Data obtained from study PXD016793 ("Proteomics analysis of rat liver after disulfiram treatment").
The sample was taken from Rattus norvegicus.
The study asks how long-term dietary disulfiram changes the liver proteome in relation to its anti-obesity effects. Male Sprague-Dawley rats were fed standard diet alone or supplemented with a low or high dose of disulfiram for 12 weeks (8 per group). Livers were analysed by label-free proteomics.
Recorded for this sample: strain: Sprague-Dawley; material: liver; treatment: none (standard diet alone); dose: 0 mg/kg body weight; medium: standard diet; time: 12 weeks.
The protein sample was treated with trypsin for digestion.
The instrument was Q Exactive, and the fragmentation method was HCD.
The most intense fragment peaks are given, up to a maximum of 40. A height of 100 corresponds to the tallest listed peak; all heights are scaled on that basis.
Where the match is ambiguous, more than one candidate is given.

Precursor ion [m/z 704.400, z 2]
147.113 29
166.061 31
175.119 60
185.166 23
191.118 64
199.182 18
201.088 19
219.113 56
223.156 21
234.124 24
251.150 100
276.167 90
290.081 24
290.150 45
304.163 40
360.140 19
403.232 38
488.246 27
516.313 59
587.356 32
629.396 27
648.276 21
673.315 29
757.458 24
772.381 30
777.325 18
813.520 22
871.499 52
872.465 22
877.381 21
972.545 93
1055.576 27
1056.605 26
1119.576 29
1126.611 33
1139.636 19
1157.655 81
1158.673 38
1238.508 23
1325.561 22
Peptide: LHTNELLPTTLR
Confidence: 90%
Other contenders: none found
Mods: none; Share of listed intensity explained: 24%; Cleavages seen: 5 of 11; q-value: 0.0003; Organism: Rattus norvegicus
What each peak is:
147.113 29 none
166.061 31 none
175.119 60 y1+
185.166 23 none
191.118 64 none
199.182 18 none
201.088 19 none
219.113 56 none
223.156 21 a2+
234.124 24 none
251.150 100 b2+
276.167 90 none
290.081 24 none
290.150 45 none
304.163 40 none
360.140 19 none
403.232 38 none
488.246 27 none
516.313 59 none
587.356 32 y5+
629.396 27 none
648.276 21 none
673.315 29 none
757.458 24 none
772.381 30 none
777.325 18 none
813.520 22 y7+
871.499 52 none
872.465 22 none
877.381 21 none
972.545 93 none
1055.576 27 none
1056.605 26 y9+
1119.576 29 none
1126.611 33 none
1139.636 19 y10-H2O+
1157.655 81 y10+
1158.673 38 none
1238.508 23 none
1325.561 22 none
Likely co-fragmented peptide: AFAM(+15.99)TNQILVER [z=2] - 219.113 b2+, 290.150 b3+, 304.163 y2+, 403.232 y3+, 516.313 y4+, 629.396 y5+, 757.458 y6+, 871.499 y7+, 972.545 y8+